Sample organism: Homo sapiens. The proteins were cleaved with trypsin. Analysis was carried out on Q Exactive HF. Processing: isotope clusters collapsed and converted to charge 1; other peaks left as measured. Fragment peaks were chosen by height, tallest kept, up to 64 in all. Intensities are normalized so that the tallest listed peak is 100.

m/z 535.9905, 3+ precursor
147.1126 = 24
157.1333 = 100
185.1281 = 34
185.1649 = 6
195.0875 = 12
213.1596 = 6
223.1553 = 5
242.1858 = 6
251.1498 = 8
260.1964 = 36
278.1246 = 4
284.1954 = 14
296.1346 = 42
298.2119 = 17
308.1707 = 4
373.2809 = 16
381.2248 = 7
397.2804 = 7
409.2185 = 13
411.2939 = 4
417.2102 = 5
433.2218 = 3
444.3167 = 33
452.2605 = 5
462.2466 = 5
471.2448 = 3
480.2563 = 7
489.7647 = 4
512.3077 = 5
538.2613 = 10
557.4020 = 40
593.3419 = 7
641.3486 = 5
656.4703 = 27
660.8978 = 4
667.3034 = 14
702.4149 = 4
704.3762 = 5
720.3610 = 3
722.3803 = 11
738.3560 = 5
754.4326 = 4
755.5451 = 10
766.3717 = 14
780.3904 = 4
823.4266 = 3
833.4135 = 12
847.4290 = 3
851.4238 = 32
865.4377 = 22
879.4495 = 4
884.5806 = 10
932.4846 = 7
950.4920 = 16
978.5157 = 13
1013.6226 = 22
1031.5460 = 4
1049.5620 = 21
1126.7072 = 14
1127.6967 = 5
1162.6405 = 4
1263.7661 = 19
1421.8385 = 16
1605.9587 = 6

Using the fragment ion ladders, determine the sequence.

The precursor ion (m/z 535.9905, charge 3+) has a neutral mass of 1604.950 Da.

y series read C-terminus first; origin at water plus a proton (19.018):
y1 147.1126: +128.0948 = K
y2 260.1964: +113.0838 = L/I
y3 373.2809: +113.0845 = L/I
y4 444.3167: +71.0358 = A
y5 557.4020: +113.0853 = L/I
y6 656.4703: +99.0683 = V
y7 755.5451: +99.0748 = V
y8 884.5806: +129.0355 = E
y9 1013.6226: +129.0420 = E
y10 1126.7072: +113.0846 = L/I
y11 1263.7661: +137.0589 = H
y13 1421.8385: +158.0724 = tentatively A + S, or G + T, order unknown
Gap between the last y ion and the whole peptide (MH+): 184.12 = tentatively A + L/I, order unknown

b fragments, read from the N-terminus, starting with one proton (1.007):
b2 185.1281: +184.1208 = tentatively A + L/I, order unknown
b ion 480.2563: +295.1282 = a gap of unknown composition
b ion 593.3419: +113.0856 = L/I
b ion 722.3803: +129.0384 = E
b ion 851.4238: +129.0435 = E
b ion 950.4920: +99.0682 = V
b ion 1049.5620: +99.0700 = V
b ion 1162.6405: +113.0785 = L/I

Result: {184.1208}{158.0724}HLEEVVLALLK, incomplete where a mass is shown. I and L are not distinguished.

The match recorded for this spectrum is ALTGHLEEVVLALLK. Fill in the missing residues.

AL accounts for the 184.1208 gap (calc. 184.121).
TG accounts for the 158.0724 gap (calc. 158.069).
Whole peptide: calculated 1604.950 Da, measured 1604.950.

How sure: very high
Fragment assignments: [(147.1126, "y1"), (260.1964, "y2"), (373.2809, "y3"), (444.3167, "y4"), (557.4020, "y5"), (656.4703, "y6"), (755.5451, "y7"), (884.5806, "y8"), (1013.6226, "y9"), (1126.7072, "y10"), (1263.7661, "y11"), (660.8978, "y12++"), (1421.8385, "y13"), (512.3077, "y14+++"), (185.1281, "b2"), (480.2563, "b5"), (593.3419, "b6"), (722.3803, "b7"), (851.4238, "b8"), (950.4920, "b9"), (1049.5620, "b10"), (1162.6405, "b11"), (242.1858, "y2-H2O"), (702.4149, "y13-H2O++"), (462.2466, "b5-H2O"), (704.3762, "b7-H2O"), (833.4135, "b8-H2O"), (417.2102, "b8-H2O++"), (932.4846, "b9-H2O"), (1031.5460, "b10-H2O"), (157.1333, "a2"), (452.2605, "a5"), (823.4266, "a8"), (1605.9587, "prec"), (185.1649, "internal-VL-CO"), (195.0875, "internal-GH"), (213.1596, "internal-VL"), (223.1553, "internal-HL-CO"), (251.1498, "internal-HL"), (278.1246, "internal-TGH-H2O"), (284.1954, "internal-VLA"), (296.1346, "internal-TGH"), (298.2119, "internal-LAL"), (308.1707, "internal-GHL"), (397.2804, "internal-VLAL"), (409.2185, "internal-LTGH"), (411.2939, "internal-LALL"), (471.2448, "internal-LEEV")]